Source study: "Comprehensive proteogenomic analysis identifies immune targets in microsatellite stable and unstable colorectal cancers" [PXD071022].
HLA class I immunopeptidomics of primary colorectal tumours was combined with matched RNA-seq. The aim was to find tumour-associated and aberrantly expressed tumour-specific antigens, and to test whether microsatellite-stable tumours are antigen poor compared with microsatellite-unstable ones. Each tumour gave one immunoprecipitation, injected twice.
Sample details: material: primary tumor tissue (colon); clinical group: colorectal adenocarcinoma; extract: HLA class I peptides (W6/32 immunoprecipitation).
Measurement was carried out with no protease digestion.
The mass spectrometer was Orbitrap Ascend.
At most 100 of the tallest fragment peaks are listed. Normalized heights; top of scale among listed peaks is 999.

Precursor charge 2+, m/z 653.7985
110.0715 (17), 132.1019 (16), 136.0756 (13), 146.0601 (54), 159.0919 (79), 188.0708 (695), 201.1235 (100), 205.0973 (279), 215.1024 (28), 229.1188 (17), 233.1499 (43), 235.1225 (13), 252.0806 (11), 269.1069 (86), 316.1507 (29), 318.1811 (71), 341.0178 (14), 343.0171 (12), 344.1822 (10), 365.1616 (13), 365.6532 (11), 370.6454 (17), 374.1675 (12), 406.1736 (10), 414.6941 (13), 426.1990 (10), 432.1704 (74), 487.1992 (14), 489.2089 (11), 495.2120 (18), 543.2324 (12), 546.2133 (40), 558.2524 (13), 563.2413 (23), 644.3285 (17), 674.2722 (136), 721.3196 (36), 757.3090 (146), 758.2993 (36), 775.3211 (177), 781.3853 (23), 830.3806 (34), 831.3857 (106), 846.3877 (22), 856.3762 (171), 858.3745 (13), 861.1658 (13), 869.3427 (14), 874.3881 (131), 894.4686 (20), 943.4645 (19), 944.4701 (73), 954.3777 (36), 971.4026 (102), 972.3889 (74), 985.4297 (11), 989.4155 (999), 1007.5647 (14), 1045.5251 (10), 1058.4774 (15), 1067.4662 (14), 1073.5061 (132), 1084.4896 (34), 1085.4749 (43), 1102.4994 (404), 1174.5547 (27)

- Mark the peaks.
  205.0973	y1 +W
318.1811	y2 +I
269.1069	b2 +MH
432.1704	b3 +Y
546.2133	b4 +N
674.2722	b5 +Q
775.3211	b6 +T
874.3881	b7 +V
989.4155	b8 +D
495.2120	b8^2
1102.4994	b9 +I
757.3090	b6-H2O
758.2993	b6-NH3
856.3762	b7-H2O
971.4026	b8-H2O
972.3889	b8-NH3
1084.4896	b9-H2O
1085.4749	b9-NH3
846.3877	a7
201.1235	int. TV
215.1024	int. VD
229.1188	int. DI
316.1507	int. TVD
406.1736	int. YNQ
543.2324	int. HYNQ
110.0715	immonium H
136.0756	immonium Y
159.0919	immonium W

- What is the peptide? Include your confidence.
    MHYNQTVDIW (confidence 0.99)

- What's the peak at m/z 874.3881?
  m/z 874.3881 is assigned as b7, that is, the first 7 residues (MHYNQTV), charge 1+.

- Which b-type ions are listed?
  b2, b3, b4, b5, b6, b7, b8 and b9.